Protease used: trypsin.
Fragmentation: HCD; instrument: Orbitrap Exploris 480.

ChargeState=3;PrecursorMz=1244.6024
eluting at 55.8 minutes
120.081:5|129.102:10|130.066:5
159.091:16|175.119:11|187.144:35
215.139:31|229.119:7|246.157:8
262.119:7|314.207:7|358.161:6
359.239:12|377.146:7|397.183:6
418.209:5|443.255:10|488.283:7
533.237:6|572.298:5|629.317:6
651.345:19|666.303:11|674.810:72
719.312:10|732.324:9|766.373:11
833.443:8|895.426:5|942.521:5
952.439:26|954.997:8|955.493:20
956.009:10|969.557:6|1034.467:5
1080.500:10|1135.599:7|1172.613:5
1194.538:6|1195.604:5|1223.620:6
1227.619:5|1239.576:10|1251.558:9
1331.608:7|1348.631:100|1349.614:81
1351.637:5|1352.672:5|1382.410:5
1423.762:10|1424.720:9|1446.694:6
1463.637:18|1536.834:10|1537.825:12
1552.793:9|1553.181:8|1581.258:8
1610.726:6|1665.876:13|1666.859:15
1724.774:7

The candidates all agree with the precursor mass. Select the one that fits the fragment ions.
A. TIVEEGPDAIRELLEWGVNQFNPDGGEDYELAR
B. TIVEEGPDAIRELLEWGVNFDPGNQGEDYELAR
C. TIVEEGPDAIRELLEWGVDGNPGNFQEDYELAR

B: TIVEEGPDAIRELLEWGVNFDPGNQGEDYELAR. Totals of matched b and y ions: 20 for A, 27 for B and 18 for C.

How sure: high
Assigned peaks:
175.12 y1
246.16 y2
359.24 y3
488.28 y4
651.35 y5
766.37 y6
895.43 y7
952.44 y8
1080.50 y9
1194.54 y10
1251.56 y11
1348.63 y12
674.81 y12 2+
1463.64 y13
732.32 y13 2+
1610.73 y14
1724.77 y15
215.14 b2
314.21 b3
443.26 b4
572.30 b5
629.32 b6
1423.76 b13
1536.83 b14
1665.88 b15
833.44 b15 2+
955.00 b17 2+
1331.61 y12-NH3
666.30 y12-NH3 2+
187.14 a2
229.12 int. VE
262.12 int. NF
358.16 int. VEE
377.15 int. NFD
397.18 int. PGNQ
418.21 int. GVNF
120.08 imm F
159.09 imm W
1537.83 b14 M+1